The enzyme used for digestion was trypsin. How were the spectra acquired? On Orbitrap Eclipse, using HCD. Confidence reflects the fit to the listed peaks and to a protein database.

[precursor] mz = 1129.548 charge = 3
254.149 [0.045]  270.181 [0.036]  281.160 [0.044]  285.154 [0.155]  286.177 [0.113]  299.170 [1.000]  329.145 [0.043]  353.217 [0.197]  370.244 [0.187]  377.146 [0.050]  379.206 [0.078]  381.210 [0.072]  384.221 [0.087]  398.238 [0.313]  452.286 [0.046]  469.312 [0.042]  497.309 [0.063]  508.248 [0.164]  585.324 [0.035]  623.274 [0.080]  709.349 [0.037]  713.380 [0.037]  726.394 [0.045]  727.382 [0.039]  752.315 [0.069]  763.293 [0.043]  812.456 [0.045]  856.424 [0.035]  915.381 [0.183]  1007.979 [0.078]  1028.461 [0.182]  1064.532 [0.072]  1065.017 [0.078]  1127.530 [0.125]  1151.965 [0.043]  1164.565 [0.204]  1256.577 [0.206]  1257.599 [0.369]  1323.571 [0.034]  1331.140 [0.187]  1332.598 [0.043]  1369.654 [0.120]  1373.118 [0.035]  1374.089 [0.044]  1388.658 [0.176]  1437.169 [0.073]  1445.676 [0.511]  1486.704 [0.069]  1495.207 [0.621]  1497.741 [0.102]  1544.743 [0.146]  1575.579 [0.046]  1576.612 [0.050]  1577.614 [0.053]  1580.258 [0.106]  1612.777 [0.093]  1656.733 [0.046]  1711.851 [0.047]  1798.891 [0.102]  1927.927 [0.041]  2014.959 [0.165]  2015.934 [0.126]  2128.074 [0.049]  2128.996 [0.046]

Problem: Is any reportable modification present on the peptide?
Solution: No.

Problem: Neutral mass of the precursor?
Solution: With 1.00728 as the proton mass, (m/z − 1.00728) × 3 = 3385.622 Da.

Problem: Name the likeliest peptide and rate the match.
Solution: LNAVVNDFWAEISESVDKIEVLYEDEGFR, 99%

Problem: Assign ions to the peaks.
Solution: 270.18 is internal-AVV | 281.16 is b3-H2O | 285.15 is internal-NAV | 299.17 is b3 | 329.15 is internal-VND | 370.24 is a4 | 377.15 is internal-NDF | 379.21 is y3 | 381.21 is b4-NH3 | 384.22 is internal-NAVV | 398.24 is b4 | 469.31 is a5 | 497.31 is b5 | 508.25 is y4 | 623.27 is y5 | 709.35 is b7-NH3 | 752.32 is y6 | 856.42 is y14++ | 915.38 is y7 | 1007.98 is y17++ | 1028.46 is y8 | 1064.53 is y18++ | 1127.53 is y9 | 1164.57 is y20++ | 1256.58 is y10 | 1257.60 is y21++ | 1331.14 is y22++ | 1369.65 is y11 | 1388.66 is y23++ | 1437.17 is y24-NH3++ | 1445.68 is y24++ | 1486.70 is y25-NH3++ | 1495.21 is y25++ | 1497.74 is y12 | 1544.74 is y26++ | 1580.26 is y27++ | 1612.78 is y13 | 1711.85 is y14 | 1798.89 is y15 | 1927.93 is y16 | 2014.96 is y17 | 2128.07 is y18

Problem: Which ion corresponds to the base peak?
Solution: At m/z 299.170: b3, corresponding to the first 3 residues (LNA), charge 1+.

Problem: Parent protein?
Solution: 26S proteasome non-ATPase regulatory subunit 1 (LOC100760261, A0A8C2MWM2), residues 27 to 55 (other genes whose proteins hold it: 1).

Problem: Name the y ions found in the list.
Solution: y3, y4, y5, y6, y7, y8, y9, y10, y11, y12, y13, y14, y15, y16, y17, y18, y20, y21, y22, y23, y24, y25, y26 and y27.

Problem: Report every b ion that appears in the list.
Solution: b3, b4 and b5.